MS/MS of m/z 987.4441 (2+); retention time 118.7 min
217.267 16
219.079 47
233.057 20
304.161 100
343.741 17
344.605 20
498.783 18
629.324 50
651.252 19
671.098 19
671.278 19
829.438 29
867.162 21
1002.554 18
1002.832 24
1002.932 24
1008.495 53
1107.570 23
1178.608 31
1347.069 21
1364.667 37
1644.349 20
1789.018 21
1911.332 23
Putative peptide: unidentified
Measured neutral mass: 1972.874 Da

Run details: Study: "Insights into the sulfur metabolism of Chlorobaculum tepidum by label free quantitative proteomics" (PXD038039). The biological material was derived from Chlorobaculum tepidum TLS. Peptides were produced with trypsin as the protease. Fragmentation technique: HCD.